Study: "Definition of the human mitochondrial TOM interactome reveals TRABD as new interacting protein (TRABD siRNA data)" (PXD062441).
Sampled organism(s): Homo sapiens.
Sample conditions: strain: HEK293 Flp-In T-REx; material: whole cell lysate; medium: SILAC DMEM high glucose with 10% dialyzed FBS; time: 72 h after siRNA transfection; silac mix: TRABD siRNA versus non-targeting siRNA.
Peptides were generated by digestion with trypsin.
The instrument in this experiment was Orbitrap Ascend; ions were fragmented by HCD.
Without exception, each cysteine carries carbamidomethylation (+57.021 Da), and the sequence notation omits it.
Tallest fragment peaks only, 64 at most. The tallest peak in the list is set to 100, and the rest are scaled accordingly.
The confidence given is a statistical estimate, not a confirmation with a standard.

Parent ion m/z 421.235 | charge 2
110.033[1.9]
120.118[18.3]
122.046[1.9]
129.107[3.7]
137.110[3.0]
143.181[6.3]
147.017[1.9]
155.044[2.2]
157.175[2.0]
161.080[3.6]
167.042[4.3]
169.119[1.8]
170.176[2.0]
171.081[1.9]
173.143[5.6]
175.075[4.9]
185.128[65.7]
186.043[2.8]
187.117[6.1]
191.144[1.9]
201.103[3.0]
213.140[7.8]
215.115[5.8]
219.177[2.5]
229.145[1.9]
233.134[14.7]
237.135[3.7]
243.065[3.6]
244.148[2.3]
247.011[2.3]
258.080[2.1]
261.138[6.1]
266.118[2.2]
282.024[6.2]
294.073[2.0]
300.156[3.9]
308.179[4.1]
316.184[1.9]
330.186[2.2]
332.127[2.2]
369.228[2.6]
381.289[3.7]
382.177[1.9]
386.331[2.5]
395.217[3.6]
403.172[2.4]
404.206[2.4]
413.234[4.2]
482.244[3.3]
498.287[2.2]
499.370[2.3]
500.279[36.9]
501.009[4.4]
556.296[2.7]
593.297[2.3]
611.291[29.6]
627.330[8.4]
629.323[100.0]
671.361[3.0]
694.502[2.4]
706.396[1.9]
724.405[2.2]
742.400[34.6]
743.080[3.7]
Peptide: VLESLDR[Label:13C(6)15N(4)], 0.99
Formula: C29[13C]6H62N6[15N]4O13; Monoisotopic mass: 840.4581 Da; Backbone bonds with an ion: 6 of 6; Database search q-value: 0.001; From protein: BRI3-binding protein (BRI3BP, Q8WY22); Location: 241-247; Species: Homo sapiens; Precursor neutral mass: 840.455 Da; Order not fixed by the main ion series: none
Interpreted peaks:
110.033[1.9] (n/a)
120.118[18.3] (n/a)
122.046[1.9] (n/a)
129.107[3.7] (n/a)
137.110[3.0] (n/a)
143.181[6.3] (n/a)
147.017[1.9] (n/a)
155.044[2.2] (n/a)
157.175[2.0] (n/a)
161.080[3.6] (n/a)
167.042[4.3] (n/a)
169.119[1.8] (n/a)
170.176[2.0] (n/a)
171.081[1.9] (n/a)
173.143[5.6] (n/a)
175.075[4.9] (n/a)
185.128[65.7] (y1)
186.043[2.8] (n/a)
187.117[6.1] (n/a)
191.144[1.9] (n/a)
201.103[3.0] (n/a)
213.140[7.8] (n/a)
215.115[5.8] (n/a)
219.177[2.5] (n/a)
229.145[1.9] (n/a)
233.134[14.7] (n/a)
237.135[3.7] (n/a)
243.065[3.6] (n/a)
244.148[2.3] (n/a)
247.011[2.3] (n/a)
258.080[2.1] (n/a)
261.138[6.1] (n/a)
266.118[2.2] (n/a)
282.024[6.2] (n/a)
294.073[2.0] (n/a)
300.156[3.9] (y2)
308.179[4.1] (n/a)
316.184[1.9] (n/a)
330.186[2.2] (n/a)
332.127[2.2] (n/a)
369.228[2.6] (n/a)
381.289[3.7] (n/a)
382.177[1.9] (n/a)
386.331[2.5] (n/a)
395.217[3.6] (y3-H2O)
403.172[2.4] (n/a)
404.206[2.4] (n/a)
413.234[4.2] (y3)
482.244[3.3] (y4-H2O)
498.287[2.2] (n/a)
499.370[2.3] (n/a)
500.279[36.9] (y4)
501.009[4.4] (n/a)
556.296[2.7] (n/a)
593.297[2.3] (n/a)
611.291[29.6] (y5-H2O)
627.330[8.4] (n/a)
629.323[100.0] (y5)
671.361[3.0] (n/a)
694.502[2.4] (n/a)
706.396[1.9] (n/a)
724.405[2.2] (y6-H2O)
742.400[34.6] (y6)
743.080[3.7] (n/a)